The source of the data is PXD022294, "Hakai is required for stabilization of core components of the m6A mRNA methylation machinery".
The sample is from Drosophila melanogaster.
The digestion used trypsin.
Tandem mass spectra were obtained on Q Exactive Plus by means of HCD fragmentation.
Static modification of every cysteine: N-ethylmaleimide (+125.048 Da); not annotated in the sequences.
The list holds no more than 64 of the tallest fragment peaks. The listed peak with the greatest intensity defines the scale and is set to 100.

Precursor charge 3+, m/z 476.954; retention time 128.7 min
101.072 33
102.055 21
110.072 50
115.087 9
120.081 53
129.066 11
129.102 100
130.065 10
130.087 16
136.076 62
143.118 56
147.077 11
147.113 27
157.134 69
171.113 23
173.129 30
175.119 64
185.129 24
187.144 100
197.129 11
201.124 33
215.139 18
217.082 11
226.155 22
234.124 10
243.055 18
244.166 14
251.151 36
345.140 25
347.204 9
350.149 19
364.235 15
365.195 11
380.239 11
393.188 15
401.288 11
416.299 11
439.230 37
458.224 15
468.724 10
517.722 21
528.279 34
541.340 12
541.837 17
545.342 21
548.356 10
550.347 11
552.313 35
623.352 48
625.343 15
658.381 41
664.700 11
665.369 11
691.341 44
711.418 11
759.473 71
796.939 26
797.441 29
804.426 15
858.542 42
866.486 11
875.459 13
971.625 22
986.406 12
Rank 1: LSEQLVTLELKR
Match confidence: 99%
Chemical formula: C63H113N17O20 | Calculated monoisotopic mass: 1427.8348 Da | Matched intensity: 28% | Observed mass: 1427.840 Da | Residues the ladder does not order: T7-L8, L10-K11
Ion assignments:
175.119,y1+
416.299,y3+
545.342,y4+
759.473,y6+
380.239,y6++
858.542,y7+
971.625,y8+
550.347,y9++
658.381,y11++
201.124,b2+
458.224,b4+
541.340,y9-H2O++
541.837,y9-NH3++
173.129,a2+
345.140,internal SEQ
101.072,Q immonium
102.055,E immonium